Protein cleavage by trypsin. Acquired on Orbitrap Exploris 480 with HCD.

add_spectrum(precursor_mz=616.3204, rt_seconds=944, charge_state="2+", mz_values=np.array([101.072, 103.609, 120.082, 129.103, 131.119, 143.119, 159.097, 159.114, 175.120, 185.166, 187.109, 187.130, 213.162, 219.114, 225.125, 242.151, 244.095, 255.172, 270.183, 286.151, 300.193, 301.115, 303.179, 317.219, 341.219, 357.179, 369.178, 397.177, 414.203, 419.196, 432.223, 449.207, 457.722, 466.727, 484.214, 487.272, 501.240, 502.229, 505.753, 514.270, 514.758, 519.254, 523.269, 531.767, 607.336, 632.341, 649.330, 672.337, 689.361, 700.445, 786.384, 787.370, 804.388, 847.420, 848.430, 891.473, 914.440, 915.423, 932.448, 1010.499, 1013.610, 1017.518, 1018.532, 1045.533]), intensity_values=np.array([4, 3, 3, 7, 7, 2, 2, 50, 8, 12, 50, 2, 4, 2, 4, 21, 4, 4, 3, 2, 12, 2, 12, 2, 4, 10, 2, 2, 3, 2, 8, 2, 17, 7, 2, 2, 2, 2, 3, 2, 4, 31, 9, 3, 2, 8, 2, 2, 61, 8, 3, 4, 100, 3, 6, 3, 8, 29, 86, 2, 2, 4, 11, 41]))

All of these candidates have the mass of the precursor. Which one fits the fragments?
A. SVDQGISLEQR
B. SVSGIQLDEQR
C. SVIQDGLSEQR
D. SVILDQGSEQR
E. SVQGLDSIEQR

C, i.e. SVIQDGLSEQR. Matched b and y fragment ions: 7 for A, 6 for B, 13 for C, 10 for D and 7 for E.

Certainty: 99%
Interpreted peaks: 175.12 y1, 303.18 y2, 432.22 y3, 519.25 y4, 632.34 y5, 689.36 y6, 804.39 y7, 932.45 y8, 466.73 y8 2+, 1045.53 y9, 523.27 y9 2+, 187.11 b2, 300.19 b3, 286.15 y2-NH3, 501.24 y4-H2O, 502.23 y4-NH3, 672.34 y6-NH3, 786.38 y7-H2O, 914.44 y8-H2O, 915.42 y8-NH3, 457.72 y8-H2O 2+, 514.76 y9-NH3 2+, 159.11 a2, 185.17 internal VI-CO, 213.16 internal VI, 242.15 internal IQ, 244.10 internal QD, 301.12 internal QDG, 341.22 internal VIQ, 357.18 internal IQD, 414.20 internal IQDG, 101.07 imm. Q